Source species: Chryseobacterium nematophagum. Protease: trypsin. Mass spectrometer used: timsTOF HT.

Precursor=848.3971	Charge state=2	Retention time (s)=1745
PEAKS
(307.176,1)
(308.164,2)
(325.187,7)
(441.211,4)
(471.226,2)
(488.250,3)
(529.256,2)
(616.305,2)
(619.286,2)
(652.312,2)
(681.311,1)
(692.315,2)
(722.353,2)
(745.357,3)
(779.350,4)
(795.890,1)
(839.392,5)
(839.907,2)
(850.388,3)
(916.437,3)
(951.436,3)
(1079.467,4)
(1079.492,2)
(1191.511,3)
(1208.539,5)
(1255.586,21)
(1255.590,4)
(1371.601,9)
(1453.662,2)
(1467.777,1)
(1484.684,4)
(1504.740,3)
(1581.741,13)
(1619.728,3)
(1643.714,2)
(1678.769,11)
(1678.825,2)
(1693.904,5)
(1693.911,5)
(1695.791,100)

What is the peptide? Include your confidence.
NPIYQETASYGHMGK
How sure: 0.99

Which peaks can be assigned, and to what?
m/z 307.176: b3-H2O
m/z 308.164: b3-NH3
m/z 325.187: b3
m/z 471.226: b4-NH3
m/z 488.250: b4
m/z 529.256: y5
m/z 616.305: b5
m/z 681.311: b12++
m/z 692.315: y6
m/z 745.357: b6
m/z 779.350: y7
m/z 839.392: precursor-H2O++
m/z 850.388: y8
m/z 951.436: y9
m/z 1191.511: y11-NH3
m/z 1208.539: y11
m/z 1371.601: y12
m/z 1484.684: y13
m/z 1581.741: y14
m/z 1695.791: precursor

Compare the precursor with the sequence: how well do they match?
A theoretical m/z of 848.3934 puts the error at +4.4 ppm.